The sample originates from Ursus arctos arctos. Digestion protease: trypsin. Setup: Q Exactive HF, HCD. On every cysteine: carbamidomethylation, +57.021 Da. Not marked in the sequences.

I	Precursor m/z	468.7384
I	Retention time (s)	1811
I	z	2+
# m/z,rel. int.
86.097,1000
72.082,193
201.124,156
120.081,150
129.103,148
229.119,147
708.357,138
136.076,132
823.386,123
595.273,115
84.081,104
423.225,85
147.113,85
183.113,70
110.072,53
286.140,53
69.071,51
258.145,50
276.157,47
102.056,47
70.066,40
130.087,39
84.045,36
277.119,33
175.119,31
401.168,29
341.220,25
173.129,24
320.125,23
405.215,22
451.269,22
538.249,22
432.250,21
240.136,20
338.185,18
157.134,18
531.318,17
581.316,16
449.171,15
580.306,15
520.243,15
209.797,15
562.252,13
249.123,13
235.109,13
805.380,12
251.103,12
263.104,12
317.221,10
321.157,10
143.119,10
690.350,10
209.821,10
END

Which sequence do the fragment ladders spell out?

The precursor at m/z 468.7384, charge 2+, has a neutral mass of 935.462 Da.

y ladder from the C-terminus, baseline water + proton = 19.018:
y1 147.113: +128.095 = K
y2 276.157: +129.044 = E
y3 423.225: +147.068 = F
y4 538.249: +115.024 = D
y5 595.273: +57.024 = G
y6 708.357: +113.084 = L/I
y7 823.386: +115.029 = D
Taking the last y ion from MH+ leaves 113.08 = L/I

matched_peptide = IDLGDFEK; calculated_mass = 935.460 Da. The mass differences alone cannot distinguish L from I.

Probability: 99%
What each peak is: 84.045 -> Imm-E-18, 84.081 -> Imm-K-17, 86.097 -> Imm-L/I, 102.056 -> Imm-E, 120.081 -> Imm-F, 129.103 -> y1-18, 130.087 -> y1-17, 147.113 -> y1, 201.124 -> a2, 229.119 -> b2, 235.109 -> int(DF-28), 249.123 -> int(FE-28), 258.145 -> y2-18, 263.104 -> int(DF), 276.157 -> y2, 277.119 -> int(FE), 286.140 -> int(DLG), 320.125 -> int(GDF), 401.168 -> int(DLGD), 405.215 -> y3-18, 423.225 -> y3, 520.243 -> y4-18, 538.249 -> y4, 595.273 -> y5, 690.350 -> y6-18, 708.357 -> y6, 805.380 -> y7-18, 823.386 -> y7